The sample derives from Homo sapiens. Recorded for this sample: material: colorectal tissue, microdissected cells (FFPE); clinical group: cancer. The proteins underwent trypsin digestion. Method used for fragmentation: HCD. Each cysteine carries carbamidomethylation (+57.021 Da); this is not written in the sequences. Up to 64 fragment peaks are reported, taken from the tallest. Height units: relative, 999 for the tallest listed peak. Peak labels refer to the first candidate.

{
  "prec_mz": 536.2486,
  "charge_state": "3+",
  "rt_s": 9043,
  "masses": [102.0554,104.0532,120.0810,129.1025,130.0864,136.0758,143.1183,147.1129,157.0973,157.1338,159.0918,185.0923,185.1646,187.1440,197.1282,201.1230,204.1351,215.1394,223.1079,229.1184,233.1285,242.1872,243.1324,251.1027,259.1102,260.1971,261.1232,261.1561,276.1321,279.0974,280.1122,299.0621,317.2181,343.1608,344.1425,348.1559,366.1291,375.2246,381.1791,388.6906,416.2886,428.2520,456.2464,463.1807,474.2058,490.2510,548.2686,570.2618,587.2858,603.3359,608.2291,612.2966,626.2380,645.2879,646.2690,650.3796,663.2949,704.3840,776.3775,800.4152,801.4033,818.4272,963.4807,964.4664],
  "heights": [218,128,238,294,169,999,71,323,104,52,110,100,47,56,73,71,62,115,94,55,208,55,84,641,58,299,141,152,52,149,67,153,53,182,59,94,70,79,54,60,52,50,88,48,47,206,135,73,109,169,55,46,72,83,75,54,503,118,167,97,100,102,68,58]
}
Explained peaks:
147.11  y1
260.20  y2
375.22  y3
490.25  y4
603.34  y5
704.38  y6
818.43  y7
279.10  b2
366.13  b3
463.18  b4
129.10  y1-H2O
130.09  y1-NH3
242.19  y2-H2O
800.42  y7-H2O
801.40  y7-NH3
963.48  y8-H2O
964.47  y8-NH3
612.30  y10-H2O 2+
608.23  b5-H2O
251.10  a2
157.10  internal SP-CO
185.09  internal SP
187.14  internal TI-CO
197.13  internal TI-H2O
215.14  internal TI
233.13  internal PY-CO
261.12  internal PY
344.14  internal IDD
348.16  internal YSP
136.08  Imm-Y
Match: N[Deamidated]YSPYYNTIDDLK (confidence 99%)
Formula: C73H103N15O26; Monoisotopic mass: 1605.7199 Da; Intensity explained: 59%; Protein: Keratin, type I cytoskeletal 9 (KRT9, P35527); Protein positions: 200-212; Protein's organism: Homo sapiens; Neutral mass: 1605.724 Da
Probably mixed in: LDNLMLELDGTENK/3 at m/z 535.60, with b2 229.12, y2 261.16, b3 343.16, b4 456.25, y5 548.27, b5 587.29, y6 663.29, y7 776.38